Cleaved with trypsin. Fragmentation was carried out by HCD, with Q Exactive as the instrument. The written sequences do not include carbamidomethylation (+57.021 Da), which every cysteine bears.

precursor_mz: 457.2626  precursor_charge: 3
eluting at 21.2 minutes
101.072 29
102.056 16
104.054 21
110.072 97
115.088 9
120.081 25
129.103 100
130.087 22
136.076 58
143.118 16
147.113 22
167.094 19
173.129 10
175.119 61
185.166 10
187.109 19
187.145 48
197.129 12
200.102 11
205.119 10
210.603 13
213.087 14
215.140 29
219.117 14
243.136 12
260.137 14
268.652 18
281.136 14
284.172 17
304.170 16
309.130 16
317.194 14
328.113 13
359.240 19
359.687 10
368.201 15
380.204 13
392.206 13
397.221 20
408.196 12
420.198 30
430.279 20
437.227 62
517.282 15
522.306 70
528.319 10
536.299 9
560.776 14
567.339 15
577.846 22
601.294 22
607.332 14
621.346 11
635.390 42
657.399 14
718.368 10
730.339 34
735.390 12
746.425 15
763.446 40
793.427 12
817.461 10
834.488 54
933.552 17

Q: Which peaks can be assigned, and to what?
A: 175.119 y1; 359.240 y3; 522.306 y4; 635.390 y5; 763.446 y6; 834.488 y7; 933.552 y8; 621.346 y12^2; 437.227 b5; 219.117 b5^2; 536.299 b6; 268.652 b6^2; 607.332 b7; 304.170 b7^2; 735.390 b8; 368.201 b8^2; 746.425 y6-NH3; 817.461 y7-NH3; 420.198 b5-NH3; 210.603 b5-NH3^2; 260.137 b6-NH3^2; 718.368 b8-NH3; 359.687 b8-NH3^2; 200.102 int. AQ; 309.130 int. GGGH; 101.072 imm(Q); 110.072 imm(H); 136.076 imm(Y)

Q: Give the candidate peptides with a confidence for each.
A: KGGGHVAQIYAIR
Estimated probability: 99%
Other possibilities: none in contention